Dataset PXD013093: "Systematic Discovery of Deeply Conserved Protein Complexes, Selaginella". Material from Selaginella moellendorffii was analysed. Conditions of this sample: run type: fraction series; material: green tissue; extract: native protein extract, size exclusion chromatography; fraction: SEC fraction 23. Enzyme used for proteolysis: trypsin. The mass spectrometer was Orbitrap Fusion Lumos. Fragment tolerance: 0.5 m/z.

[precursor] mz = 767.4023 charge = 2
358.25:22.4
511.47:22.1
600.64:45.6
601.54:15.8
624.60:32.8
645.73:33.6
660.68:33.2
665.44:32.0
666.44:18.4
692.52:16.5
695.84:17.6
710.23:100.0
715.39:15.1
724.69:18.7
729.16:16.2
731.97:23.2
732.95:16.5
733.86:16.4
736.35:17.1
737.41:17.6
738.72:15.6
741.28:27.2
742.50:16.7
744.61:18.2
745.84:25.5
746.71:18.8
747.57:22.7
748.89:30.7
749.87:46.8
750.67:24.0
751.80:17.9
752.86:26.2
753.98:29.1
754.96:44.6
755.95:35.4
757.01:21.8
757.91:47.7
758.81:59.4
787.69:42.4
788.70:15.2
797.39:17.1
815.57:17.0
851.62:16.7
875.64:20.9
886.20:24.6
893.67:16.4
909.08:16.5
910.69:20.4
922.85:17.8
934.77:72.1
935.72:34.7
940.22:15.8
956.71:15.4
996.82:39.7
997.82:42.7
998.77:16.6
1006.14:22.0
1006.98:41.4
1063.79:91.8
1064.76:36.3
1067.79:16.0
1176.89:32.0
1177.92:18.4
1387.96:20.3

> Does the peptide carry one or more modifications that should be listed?
No, none.

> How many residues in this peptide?
The peptide is 12 residues long.

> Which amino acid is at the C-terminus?
Lysine (K)

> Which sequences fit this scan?
DELLEFYINHIK (firm)

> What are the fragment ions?
y11++ = 710.23 | y8 = 1063.79 | y7 = 934.77 | parent-H2O++ = 758.81 | b5 = 600.64 | y6 = 787.69 | y8 13C = 1064.76 | y7 13C = 935.72 | y10++ = 645.73 | y5 = 624.60 | y9 = 1176.89 | b6 = 747.57 | b3 = 358.25 | y4 = 511.47 | b7 = 910.69 | b11 = 1387.96 | y9 13C = 1177.92 | b5 13C = 601.54 | y6 13C = 788.70

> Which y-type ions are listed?
y4, y5, y6, y7, y8, y9, y10 and y11.

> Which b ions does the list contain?
b3, b5, b6, b7 and b11.

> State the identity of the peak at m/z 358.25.
The peak at m/z 358.25 is assigned to b3, which represents the first 3 residues (DEL), charge 1+.